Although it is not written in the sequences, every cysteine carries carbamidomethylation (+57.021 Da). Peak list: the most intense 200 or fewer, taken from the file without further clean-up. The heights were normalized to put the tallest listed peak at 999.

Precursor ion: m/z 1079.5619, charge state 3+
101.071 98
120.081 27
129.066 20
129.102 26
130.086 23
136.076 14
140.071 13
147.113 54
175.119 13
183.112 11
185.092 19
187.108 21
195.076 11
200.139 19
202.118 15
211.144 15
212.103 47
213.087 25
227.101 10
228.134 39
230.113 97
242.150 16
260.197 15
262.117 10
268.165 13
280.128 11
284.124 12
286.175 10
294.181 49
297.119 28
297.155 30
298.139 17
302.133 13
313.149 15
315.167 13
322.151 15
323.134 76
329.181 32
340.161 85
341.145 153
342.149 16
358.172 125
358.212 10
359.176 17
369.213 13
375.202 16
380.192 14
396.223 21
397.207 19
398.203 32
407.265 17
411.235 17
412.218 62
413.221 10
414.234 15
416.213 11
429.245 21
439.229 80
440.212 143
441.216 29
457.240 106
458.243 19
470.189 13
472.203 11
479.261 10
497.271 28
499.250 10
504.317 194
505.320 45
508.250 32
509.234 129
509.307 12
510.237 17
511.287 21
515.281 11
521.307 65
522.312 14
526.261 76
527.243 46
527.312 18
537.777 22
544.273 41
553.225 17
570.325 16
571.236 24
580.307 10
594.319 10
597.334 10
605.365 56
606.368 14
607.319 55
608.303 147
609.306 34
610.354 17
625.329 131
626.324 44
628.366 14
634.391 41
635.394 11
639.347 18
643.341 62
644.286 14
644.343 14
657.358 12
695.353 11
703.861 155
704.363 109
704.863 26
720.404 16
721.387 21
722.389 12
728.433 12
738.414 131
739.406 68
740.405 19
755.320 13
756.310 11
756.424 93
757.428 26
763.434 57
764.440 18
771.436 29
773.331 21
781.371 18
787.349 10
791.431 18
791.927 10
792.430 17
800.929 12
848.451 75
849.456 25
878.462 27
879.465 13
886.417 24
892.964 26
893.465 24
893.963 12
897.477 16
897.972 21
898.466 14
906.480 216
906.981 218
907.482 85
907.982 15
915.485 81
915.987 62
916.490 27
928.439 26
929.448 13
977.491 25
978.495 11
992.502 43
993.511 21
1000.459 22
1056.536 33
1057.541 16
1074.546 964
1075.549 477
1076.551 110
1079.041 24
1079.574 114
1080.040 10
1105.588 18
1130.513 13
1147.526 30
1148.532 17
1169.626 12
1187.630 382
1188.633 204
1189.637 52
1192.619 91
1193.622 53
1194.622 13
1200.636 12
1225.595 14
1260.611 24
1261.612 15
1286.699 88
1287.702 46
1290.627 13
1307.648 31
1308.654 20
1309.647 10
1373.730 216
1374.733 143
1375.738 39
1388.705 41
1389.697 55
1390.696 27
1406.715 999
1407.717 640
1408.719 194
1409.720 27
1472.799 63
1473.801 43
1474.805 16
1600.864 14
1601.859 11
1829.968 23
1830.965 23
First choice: (carb)-KDVDAAYLNKVELEAKVDSLNDEINFLK 80%; alternatively K(carb)DVDAAYLNKVELEAKVDSLNDEINFLK 5%
Source protein: Keratin, type II cytoskeletal 4 (KRT4, P19013)
Residues: 246-273
Protein's organism: Homo sapiens
Neutral mass: 3235.664 Da
Fragment ions (best match): 147.11 = y1, 260.20 = y2, 407.27 = y3, 521.31 = y4, 634.39 = y5, 763.43 = y6, 878.46 = y7, 992.50 = y8, 1105.59 = y9, 1192.62 = y10, 1307.65 = y11, 1406.72 = y12, 703.86 = y12++, 1389.70 = b12, 695.35 = b12++, 129.10 = y1-H2O, 130.09 = y1-NH3, 1290.63 = y11-NH3, 1388.71 = y12-H2O, 1829.97 = y16-H2O, 915.49 = y16-H2O++, 185.09 = b3-NH3++, 313.15 = b6-H2O++, 508.25 = b9-H2O++, 358.21 = a3, 284.12 = int(VDS-H2O), 297.16 = int(SLN-H2O), 302.13 = int(VDS), 315.17 = int(SLN), 329.18 = int(EAK), 375.20 = int(INF), 414.23 = int(AKVD), 472.20 = int(LNDE), 120.08 = F immonium, 136.08 = Y immonium, 522.31 = y4 isotope, 635.39 = y5 isotope, 704.36 = y12++ isotope, 704.86 = y12++ 2nd isotope, 764.44 = y6 isotope, 879.47 = y7 isotope, 915.99 = y16-H2O++ isotope, 916.49 = y16-H2O++ 2nd isotope, 993.51 = y8 isotope, 1193.62 = y10 isotope, 1194.62 = y10 2nd isotope, 1308.65 = y11 isotope, 1309.65 = y11 2nd isotope, 1390.70 = b12 isotope, 1407.72 = y12 isotope, 1408.72 = y12 2nd isotope, 1409.72 = y12 3rd isotope, 1830.97 = y16-H2O isotope

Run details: In terms of species, the sample is from Homo sapiens. Sample details: material: saliva; clinical group: healthy; fraction: 6. Protein digestion was performed with trypsin. These are HCD spectra.